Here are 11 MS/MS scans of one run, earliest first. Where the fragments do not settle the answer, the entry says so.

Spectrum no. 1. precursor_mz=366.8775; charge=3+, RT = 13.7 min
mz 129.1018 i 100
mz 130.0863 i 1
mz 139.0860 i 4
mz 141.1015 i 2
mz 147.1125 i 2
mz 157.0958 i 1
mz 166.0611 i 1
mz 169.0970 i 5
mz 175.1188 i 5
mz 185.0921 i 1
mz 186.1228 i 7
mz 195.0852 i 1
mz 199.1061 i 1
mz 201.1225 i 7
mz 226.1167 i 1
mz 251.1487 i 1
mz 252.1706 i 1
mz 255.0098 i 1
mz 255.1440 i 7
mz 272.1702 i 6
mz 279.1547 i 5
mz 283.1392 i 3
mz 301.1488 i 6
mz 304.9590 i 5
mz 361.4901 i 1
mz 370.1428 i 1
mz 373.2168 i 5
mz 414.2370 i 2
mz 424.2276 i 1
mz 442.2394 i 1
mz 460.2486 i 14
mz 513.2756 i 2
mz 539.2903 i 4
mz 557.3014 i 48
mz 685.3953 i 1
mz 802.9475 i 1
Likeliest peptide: GKDLKPSTPR (prob. 99%)
Share of listed intensity explained: 48% | Cleavages seen: 8 of 9 | Protein match: Nucleophosmin (Npm1, Q61937)
Matched peaks:
- internal PS-CO, 157.0958
- b2-NH3, 169.0970
- y1, 175.1188
- internal PS, 185.0921
- b2, 186.1228
- b4-NH3^2+, 199.1061
- y2-NH3, 255.1440
- y2, 272.1702
- y5^2+, 279.1547
- b3-H2O, 283.1392
- b3, 301.1488
- y3, 373.2168
- b4, 414.2370
- y4-H2O, 442.2394
- y4, 460.2486
- y5-H2O, 539.2903
- y5, 557.3014
- y6, 685.3953

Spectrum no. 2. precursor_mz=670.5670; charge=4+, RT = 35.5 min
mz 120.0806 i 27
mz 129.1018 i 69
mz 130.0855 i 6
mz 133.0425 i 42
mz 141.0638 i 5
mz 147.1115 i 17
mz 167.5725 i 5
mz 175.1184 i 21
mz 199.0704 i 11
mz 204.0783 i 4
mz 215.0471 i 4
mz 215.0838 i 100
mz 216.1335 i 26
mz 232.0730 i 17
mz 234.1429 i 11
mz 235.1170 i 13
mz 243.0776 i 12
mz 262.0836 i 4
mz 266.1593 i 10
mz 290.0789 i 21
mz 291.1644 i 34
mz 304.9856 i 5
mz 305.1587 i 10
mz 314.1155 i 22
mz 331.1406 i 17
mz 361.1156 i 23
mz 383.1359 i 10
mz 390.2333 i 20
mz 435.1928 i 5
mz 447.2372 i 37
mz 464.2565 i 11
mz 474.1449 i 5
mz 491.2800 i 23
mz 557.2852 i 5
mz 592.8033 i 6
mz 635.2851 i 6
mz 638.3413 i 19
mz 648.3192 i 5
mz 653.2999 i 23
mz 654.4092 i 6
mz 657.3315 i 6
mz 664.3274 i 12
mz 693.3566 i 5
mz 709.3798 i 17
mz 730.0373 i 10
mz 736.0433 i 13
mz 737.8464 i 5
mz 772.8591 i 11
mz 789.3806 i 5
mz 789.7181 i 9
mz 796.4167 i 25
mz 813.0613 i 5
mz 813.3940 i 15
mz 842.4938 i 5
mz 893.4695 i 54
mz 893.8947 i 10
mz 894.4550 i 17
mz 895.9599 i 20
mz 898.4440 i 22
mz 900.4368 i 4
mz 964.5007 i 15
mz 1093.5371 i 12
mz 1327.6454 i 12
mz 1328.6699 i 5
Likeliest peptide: C[+39.9949]VAC[+57.0215]EASKPTHKPHEAPSAFTVGSK (prob. 75%)
Matched peaks:
- immonium F, 120.0806
- y1-H2O, 129.1018
- y1-NH3, 130.0855
- immonium C(cam), 133.0425
- y1, 147.1115
- internal AC[+57.0215]-CO, 204.0783
- a2, 215.0838
- y2-H2O, 216.1335
- internal AC[+57.0215], 232.0730
- y2, 234.1429
- internal PH, 235.1170
- b2, 243.0776
- internal C[+57.0215]E-CO, 262.0836
- internal HK, 266.1593
- internal C[+57.0215]E, 290.0789
- y3, 291.1644
- b3, 314.1155
- internal VAC[+57.0215], 331.1406
- internal AC[+57.0215]E, 361.1156
- y4, 390.2333
- internal PHEA, 435.1928
- y9^2+, 447.2372
- internal KPTH, 464.2565
- b4, 474.1449
- y5, 491.2800
- y6, 638.3413
- y13^2+, 664.3274
- y7, 709.3798
- y21^3+, 736.0433
- y22^3+, 789.3806
- y22^3+ 13C, 789.7181
- y8, 796.4167
- y23^3+, 813.0613
- y9, 893.4695
- b16^2+, 893.8947
- y17^2+, 895.9599
- y10, 964.5007
- y11, 1093.5371
- y13, 1327.6454

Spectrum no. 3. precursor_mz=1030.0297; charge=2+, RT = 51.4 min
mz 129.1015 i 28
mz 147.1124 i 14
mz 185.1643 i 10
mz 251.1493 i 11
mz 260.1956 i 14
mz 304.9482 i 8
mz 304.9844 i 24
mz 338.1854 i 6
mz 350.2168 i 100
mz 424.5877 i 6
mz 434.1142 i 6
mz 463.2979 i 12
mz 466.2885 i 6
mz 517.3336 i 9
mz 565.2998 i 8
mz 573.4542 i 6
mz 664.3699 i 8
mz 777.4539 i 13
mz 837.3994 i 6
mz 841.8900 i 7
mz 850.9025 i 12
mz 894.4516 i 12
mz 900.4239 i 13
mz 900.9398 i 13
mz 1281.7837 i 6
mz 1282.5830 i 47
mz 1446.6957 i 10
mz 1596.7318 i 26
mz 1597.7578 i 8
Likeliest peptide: VIHLSNLPHSGYSDSAVLK, carrying a sodium ion in place of a proton (+21.982 Da) at an undetermined site (prob. 40%)
Matched peaks:
- y1-H2O, 129.1015
- y1, 147.1124
- a2, 185.1643
- internal IH, 251.1493
- y2, 260.1956
- b3, 350.2168
- b4, 463.2979
- y5, 517.3336
- b6, 664.3699
- b7, 777.4539
- b16-H2O^2+, 841.8900
- b16^2+, 850.9025
- b17^2+, 900.4239
- y12, 1282.5830
- y15, 1596.7318

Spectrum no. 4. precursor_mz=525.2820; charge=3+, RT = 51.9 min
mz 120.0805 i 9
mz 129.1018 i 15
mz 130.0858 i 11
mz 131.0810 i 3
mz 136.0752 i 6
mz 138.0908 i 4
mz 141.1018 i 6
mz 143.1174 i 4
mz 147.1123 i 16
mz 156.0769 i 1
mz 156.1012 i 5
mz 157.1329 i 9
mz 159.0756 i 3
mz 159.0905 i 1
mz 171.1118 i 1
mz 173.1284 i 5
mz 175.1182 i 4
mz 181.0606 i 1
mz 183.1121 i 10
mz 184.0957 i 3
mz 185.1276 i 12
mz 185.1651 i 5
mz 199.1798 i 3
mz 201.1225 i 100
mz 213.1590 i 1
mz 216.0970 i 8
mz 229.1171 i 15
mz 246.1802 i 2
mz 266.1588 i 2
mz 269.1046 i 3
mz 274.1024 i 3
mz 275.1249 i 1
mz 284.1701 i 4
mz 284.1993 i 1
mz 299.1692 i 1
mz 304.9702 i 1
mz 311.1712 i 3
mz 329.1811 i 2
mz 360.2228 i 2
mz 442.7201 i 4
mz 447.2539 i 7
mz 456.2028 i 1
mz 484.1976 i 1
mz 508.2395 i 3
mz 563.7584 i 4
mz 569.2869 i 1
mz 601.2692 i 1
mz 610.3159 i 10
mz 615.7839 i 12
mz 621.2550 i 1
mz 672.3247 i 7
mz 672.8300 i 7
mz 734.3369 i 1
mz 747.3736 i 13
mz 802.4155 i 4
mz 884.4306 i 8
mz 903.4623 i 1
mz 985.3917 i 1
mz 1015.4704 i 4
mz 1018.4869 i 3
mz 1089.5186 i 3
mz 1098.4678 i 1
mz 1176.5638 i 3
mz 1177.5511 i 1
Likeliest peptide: LAVLSADTGFQSVHK selected as M+1 (prob. 99%)
Share of listed intensity explained: 24% | Cleavages seen: 9 of 14
Matched peaks:
- immonium F, 120.0805
- y1-H2O, 129.1018
- y1-NH3, 130.0858
- y1, 147.1123
- a2, 157.1329
- b2, 185.1276
- y2-H2O, 266.1588
- y2, 284.1701
- b3, 284.1993
- y7, 802.4155
- y8, 903.4623
- y9, 1018.4869
- y10, 1089.5186
- y11, 1176.5638

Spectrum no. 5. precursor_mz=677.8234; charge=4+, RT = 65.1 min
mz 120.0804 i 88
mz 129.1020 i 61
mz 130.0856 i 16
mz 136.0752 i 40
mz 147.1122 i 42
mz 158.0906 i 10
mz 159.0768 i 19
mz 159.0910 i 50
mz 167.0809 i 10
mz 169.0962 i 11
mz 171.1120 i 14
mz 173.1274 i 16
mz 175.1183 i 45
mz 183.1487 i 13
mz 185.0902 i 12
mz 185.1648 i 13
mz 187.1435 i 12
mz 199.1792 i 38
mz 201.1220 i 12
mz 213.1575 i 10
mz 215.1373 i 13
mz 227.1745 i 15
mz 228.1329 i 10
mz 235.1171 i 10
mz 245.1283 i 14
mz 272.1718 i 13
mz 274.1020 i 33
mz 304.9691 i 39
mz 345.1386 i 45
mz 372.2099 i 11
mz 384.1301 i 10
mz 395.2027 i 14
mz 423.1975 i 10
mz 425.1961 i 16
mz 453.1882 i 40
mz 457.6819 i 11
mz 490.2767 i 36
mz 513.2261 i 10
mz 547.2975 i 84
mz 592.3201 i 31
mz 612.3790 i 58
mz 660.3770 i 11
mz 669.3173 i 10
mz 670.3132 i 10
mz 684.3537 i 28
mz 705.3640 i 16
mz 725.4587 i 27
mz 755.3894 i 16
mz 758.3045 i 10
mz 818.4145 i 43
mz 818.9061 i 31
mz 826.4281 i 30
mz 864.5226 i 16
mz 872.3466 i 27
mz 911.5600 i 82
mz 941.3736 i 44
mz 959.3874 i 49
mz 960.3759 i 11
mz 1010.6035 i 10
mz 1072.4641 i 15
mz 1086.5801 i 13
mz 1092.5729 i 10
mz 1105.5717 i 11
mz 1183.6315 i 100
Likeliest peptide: LGDHGYDNSLPSMHPFLAAHGPAFR selected as M+1 (prob. 99%)
Share of listed intensity explained: 53% | Cleavages seen: 14 of 24 | Protein match: Bis(5'-adenosyl)-triphosphatase enpp4 (Enpp4, Q8BTJ4)
Matched peaks:
- immonium F, 120.0804
- immonium Y, 136.0752
- y1-NH3, 158.0906
- internal PS-H2O, 167.0809
- internal PA, 169.0962
- b2, 171.1120
- internal SL-CO, 173.1274
- y1, 175.1183
- internal PS, 185.0902
- internal SL, 201.1220
- internal HP, 235.1171
- internal PF, 245.1283
- a4, 395.2027
- b4, 423.1975
- internal PSMH, 453.1882
- y4, 490.2767
- internal MHPF, 513.2261
- y5, 547.2975
- y11^2+, 592.3201
- y6, 684.3537
- y7, 755.3894
- b7, 758.3045
- y15^2+, 818.4145
- y8, 826.4281
- b8, 872.3466
- b9-H2O, 941.3736
- b9, 959.3874
- b10, 1072.4641
- y10, 1086.5801
- y11, 1183.6315

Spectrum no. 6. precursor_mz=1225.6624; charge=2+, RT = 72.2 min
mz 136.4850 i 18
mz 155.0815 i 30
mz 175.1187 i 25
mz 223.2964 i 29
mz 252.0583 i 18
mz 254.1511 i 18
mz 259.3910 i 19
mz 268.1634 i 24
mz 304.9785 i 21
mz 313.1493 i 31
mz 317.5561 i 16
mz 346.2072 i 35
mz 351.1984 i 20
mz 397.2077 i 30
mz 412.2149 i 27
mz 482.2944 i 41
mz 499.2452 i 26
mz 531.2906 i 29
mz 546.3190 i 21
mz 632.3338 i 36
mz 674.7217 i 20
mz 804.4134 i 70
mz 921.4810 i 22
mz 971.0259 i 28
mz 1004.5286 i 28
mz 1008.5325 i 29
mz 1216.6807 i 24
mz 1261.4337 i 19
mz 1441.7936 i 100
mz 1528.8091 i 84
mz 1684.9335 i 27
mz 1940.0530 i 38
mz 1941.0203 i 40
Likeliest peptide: LEGPLPASGVSPGAIVTVTATGQAAGK selected as M+1 (prob. 90%)
Share of listed intensity explained: 64% | Cleavages seen: 11 of 26 | Protein match: Iron-sulfur cluster assembly factor IBA57, mitochondrial (Iba57, Q8CAK1)
Matched peaks:
- internal GP, 155.0815
- internal GPL, 268.1634
- internal PASG, 313.1493
- y4, 346.2072
- b4, 397.2077
- internal PASGV, 412.2149
- internal PASGVS, 499.2452
- y6, 531.2906
- y7, 632.3338
- y9, 804.4134
- y11, 1004.5286
- b11, 1008.5325
- y13, 1216.6807
- y16, 1441.7936
- y17, 1528.8091
- y19, 1684.9335
- y22, 1940.0530

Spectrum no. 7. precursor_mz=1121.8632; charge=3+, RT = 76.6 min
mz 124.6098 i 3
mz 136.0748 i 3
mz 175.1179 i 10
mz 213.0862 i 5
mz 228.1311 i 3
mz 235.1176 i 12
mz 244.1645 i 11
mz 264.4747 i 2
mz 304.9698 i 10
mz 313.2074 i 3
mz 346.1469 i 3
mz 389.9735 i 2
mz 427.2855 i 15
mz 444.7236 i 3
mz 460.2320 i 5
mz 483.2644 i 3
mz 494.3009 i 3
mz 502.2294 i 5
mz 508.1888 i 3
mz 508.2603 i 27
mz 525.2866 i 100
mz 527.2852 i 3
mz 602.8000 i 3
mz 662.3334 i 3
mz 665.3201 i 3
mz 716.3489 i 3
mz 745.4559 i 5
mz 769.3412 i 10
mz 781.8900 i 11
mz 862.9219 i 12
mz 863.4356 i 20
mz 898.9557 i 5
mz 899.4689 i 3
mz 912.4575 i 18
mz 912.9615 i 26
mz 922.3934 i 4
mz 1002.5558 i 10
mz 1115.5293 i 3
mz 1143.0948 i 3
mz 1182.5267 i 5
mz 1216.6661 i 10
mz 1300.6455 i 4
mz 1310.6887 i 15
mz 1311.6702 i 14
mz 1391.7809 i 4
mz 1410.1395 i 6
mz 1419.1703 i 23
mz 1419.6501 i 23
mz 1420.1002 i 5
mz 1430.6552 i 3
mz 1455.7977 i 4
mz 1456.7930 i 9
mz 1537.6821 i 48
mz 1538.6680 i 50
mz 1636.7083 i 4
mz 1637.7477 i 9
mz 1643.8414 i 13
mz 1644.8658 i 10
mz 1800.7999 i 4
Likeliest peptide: RRPDHPEFNPTTLYVPEEFLNSC[+57.0215]TPGMR selected as M+3 (prob. 90%)
Share of listed intensity explained: 47% | Cleavages seen: 8 of 27 | Protein match: DNA mismatch repair protein Msh6 (Msh6, P54276)
Matched peaks:
- immonium Y, 136.0748
- y1, 175.1179
- internal PD, 213.0862
- internal LN, 228.1311
- internal HP, 235.1176
- b2, 313.2074
- b7^2+, 444.7236
- y4, 460.2320
- b4-NH3, 508.2603
- b4, 525.2866
- b11-H2O^2+, 665.3201
- y13^2+, 769.3412
- b14^2+, 862.9219
- b15^2+, 912.4575
- b15^2+ 13C, 912.9615
- y10, 1182.5267
- y24-NH3^2+, 1410.1395
- y13, 1537.6821

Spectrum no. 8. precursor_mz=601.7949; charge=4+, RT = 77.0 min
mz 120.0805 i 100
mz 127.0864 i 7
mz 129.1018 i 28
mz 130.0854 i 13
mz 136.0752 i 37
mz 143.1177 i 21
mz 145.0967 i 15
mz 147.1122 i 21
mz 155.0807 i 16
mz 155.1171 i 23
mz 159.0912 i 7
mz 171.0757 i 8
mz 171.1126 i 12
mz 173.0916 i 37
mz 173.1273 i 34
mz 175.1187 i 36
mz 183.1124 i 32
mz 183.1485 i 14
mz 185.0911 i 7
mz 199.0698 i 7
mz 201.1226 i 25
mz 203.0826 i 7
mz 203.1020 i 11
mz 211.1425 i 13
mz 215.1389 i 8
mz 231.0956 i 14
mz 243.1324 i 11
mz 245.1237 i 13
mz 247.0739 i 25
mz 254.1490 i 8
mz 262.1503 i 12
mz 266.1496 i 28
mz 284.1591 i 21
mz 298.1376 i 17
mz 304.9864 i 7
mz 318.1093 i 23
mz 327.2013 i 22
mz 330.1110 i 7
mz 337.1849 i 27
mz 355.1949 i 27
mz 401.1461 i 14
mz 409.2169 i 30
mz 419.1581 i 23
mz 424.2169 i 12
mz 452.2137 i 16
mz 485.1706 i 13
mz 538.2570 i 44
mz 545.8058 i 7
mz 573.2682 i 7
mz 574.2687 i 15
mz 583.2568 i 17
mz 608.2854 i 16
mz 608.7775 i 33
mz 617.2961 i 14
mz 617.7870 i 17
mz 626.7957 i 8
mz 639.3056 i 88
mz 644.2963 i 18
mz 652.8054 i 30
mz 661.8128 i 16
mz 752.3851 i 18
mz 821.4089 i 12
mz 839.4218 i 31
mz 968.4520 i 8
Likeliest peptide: QQIQHHSSFASALESLTEFSR selected as M+1 (prob. 90%)
Share of listed intensity explained: 37% | Cleavages seen: 9 of 20 | Protein match: Fanconi anemia group J protein homolog (Brip1, Q5SXJ3)
Matched peaks:
- immonium F, 120.0805
- y1, 175.1187
- y2-NH3, 245.1237
- y2, 262.1503
- y3, 409.2169
- y4, 538.2570
- b10-NH3^2+, 574.2687
- b11-H2O^2+, 617.2961
- b11-NH3^2+, 617.7870
- y5, 639.3056
- b12-H2O^2+, 652.8054
- b12^2+, 661.8128
- y6, 752.3851
- y7-H2O, 821.4089
- y7, 839.4218
- y8, 968.4520

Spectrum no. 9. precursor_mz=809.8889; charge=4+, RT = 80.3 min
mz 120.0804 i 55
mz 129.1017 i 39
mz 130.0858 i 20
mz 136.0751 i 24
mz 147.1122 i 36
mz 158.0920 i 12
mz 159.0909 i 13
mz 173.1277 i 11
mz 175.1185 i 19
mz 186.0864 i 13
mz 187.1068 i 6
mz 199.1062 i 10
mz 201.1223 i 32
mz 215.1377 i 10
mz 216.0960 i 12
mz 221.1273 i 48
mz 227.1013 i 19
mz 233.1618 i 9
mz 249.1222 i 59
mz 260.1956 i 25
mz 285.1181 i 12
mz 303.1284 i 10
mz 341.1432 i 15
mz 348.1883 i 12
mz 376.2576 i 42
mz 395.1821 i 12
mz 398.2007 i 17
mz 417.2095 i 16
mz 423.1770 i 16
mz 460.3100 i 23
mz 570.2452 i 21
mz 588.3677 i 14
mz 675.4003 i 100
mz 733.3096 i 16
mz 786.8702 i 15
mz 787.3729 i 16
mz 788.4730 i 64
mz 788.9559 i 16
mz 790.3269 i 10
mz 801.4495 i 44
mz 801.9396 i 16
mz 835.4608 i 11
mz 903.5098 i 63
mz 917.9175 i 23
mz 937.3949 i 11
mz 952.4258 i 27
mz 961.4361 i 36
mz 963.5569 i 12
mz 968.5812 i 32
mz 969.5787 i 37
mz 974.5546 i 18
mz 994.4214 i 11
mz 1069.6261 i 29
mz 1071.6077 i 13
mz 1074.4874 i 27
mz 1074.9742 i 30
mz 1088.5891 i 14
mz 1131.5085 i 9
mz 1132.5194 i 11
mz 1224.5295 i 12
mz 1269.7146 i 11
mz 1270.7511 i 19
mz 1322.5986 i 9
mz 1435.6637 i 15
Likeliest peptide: MGPHFYGFGSQLLHFDSPENADISQSLLK selected as M+1 (prob. 99%)
Share of listed intensity explained: 64% | Cleavages seen: 20 of 28 | Protein match: DNA replication complex GINS protein PSF3 (Gins3, Q9CY94)
Matched peaks:
- immonium F, 120.0804
- y1-H2O, 129.1017
- y1-NH3, 130.0858
- immonium Y, 136.0751
- y1, 147.1122
- internal NA-CO, 158.0920
- internal IS-CO, 173.1277
- internal NA, 186.0864
- internal PE-CO, 199.1062
- internal IS, 201.1223
- internal SQ, 216.0960
- internal PE, 227.1013
- y2, 260.1956
- internal SQS-H2O, 285.1181
- internal SQS, 303.1284
- internal PEN, 341.1432
- a4, 395.1821
- b4, 423.1770
- y4, 460.3100
- b5, 570.2452
- y5, 588.3677
- y6, 675.4003
- b6, 733.3096
- b14^2+, 786.8702
- b14^2+ 13C, 787.3729
- y7, 788.4730
- b7, 790.3269
- y8, 903.5098
- b16^2+, 917.9175
- b8, 937.3949
- b17-H2O^2+, 952.4258
- b17^2+, 961.4361
- y9, 974.5546
- b9, 994.4214
- b19^2+, 1074.4874
- y10, 1088.5891
- b20^2+, 1131.5085
- b22^2+, 1224.5295
- b12, 1322.5986
- b13, 1435.6637

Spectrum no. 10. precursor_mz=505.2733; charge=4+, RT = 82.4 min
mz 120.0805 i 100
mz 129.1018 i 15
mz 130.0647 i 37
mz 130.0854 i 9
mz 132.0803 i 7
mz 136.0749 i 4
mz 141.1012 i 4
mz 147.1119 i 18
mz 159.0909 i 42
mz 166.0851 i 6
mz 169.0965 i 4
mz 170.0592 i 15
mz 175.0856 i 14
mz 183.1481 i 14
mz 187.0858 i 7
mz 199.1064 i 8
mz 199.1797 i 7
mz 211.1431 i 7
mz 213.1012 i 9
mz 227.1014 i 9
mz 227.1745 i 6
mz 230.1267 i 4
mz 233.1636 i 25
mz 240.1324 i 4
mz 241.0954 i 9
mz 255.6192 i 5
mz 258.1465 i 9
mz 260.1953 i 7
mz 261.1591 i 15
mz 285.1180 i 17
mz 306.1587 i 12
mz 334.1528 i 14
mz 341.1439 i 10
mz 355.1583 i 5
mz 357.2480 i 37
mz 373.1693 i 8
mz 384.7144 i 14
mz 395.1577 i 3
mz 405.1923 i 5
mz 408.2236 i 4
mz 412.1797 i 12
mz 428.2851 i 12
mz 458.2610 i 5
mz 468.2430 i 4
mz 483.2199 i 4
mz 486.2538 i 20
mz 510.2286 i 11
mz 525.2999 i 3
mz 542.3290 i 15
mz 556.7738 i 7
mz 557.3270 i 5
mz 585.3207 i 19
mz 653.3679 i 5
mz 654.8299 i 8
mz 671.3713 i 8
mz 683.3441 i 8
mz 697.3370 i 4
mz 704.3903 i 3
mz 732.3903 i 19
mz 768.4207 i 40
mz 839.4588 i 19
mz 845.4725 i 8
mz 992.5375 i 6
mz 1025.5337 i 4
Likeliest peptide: KEDLVFIFWAPENAPLK selected as M+1 (prob. 99%)
Share of listed intensity explained: 76% | Cleavages seen: 15 of 16 | Protein match: Cofilin-1 (Cfl1, P18760)
Matched peaks:
- immonium F, 120.0805
- y1-H2O, 129.1018
- y1-NH3, 130.0854
- internal AP-CO, 141.1012
- y1, 147.1119
- immonium W, 159.0909
- internal AP, 169.0965
- internal PL-CO, 183.1481
- b3^2+, 187.0858
- internal PE-CO, 199.1064
- internal PL, 211.1431
- internal PE, 227.1014
- internal FI-CO, 233.1636
- b2-H2O, 240.1324
- b2, 258.1465
- y2, 260.1953
- internal FI, 261.1591
- internal FW-CO, 306.1587
- internal FW, 334.1528
- internal PEN, 341.1439
- b3-H2O, 355.1583
- y3, 357.2480
- b3, 373.1693
- y7^2+, 384.7144
- internal FWA, 405.1923
- internal FIF, 408.2236
- internal APEN, 412.1797
- y4, 428.2851
- a4, 458.2610
- b4-H2O, 468.2430
- b4, 486.2538
- y5-NH3, 525.2999
- y5, 542.3290
- a5, 557.3270
- b5, 585.3207
- y6, 671.3713
- a6, 704.3903
- b6, 732.3903
- y7, 768.4207
- y8, 839.4588
- b7, 845.4725
- b8, 992.5375
- y9, 1025.5337

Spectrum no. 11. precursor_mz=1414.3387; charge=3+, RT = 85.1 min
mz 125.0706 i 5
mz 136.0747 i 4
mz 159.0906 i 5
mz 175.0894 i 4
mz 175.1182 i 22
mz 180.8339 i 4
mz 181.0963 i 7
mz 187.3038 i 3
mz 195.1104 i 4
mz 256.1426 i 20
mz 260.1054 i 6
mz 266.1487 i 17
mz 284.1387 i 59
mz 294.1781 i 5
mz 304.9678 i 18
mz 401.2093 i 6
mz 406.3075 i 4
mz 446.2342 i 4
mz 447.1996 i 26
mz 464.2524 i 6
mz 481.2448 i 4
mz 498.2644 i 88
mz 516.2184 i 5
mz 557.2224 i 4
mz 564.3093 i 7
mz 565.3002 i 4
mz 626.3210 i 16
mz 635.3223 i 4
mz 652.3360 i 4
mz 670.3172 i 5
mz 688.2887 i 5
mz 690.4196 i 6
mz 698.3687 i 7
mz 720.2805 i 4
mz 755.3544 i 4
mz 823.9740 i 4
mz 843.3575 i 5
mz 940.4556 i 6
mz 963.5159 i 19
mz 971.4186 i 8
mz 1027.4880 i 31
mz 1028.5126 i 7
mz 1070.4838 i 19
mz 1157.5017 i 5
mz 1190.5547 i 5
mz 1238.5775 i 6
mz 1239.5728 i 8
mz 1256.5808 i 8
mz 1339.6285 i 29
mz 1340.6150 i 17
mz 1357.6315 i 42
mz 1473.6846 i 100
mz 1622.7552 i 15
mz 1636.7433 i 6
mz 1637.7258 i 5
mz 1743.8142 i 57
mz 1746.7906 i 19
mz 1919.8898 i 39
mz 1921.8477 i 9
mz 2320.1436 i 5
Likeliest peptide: DADFGTVHGAVSVTPPAPTLLSGEPWYPWYSWQQPPER selected as M+2 (prob. 90%)
Share of listed intensity explained: 71% | Cleavages seen: 17 of 37 | Protein match: Small ribosomal subunit protein mS40 (Mrps18b, Q99N84)
Matched peaks:
- immonium Y, 136.0747
- immonium W, 159.0906
- y1, 175.1182
- internal PP, 195.1104
- internal PW-CO, 256.1426
- internal PPA, 266.1487
- internal PW, 284.1387
- y3, 401.2093
- internal PWY, 447.1996
- y4-NH3, 481.2448
- y4, 498.2644
- y5, 626.3210
- b14-H2O^2+, 670.3172
- b7-H2O, 688.2887
- b8, 843.3575
- y7, 940.4556
- b10, 971.4186
- y8, 1027.4880
- b11, 1070.4838
- b12, 1157.5017
- y9, 1190.5547
- b13-H2O, 1238.5775
- b13-H2O 13C, 1239.5728
- b13, 1256.5808
- b14-H2O, 1339.6285
- b14, 1357.6315
- y11, 1473.6846
- b17, 1622.7552
- y12, 1636.7433
- y14, 1919.8898
- b24, 2320.1436

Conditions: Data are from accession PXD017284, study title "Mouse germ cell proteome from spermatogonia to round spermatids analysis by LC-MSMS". The analysed material came from Mus musculus. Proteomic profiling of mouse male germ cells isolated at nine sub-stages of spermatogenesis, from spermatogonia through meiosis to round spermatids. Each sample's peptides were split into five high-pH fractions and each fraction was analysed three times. Conditions of this sample: material: male germ cells; fraction: fraction 4. The digesting enzyme was trypsin. Instrument: Q Exactive HF (fragmentation by HCD).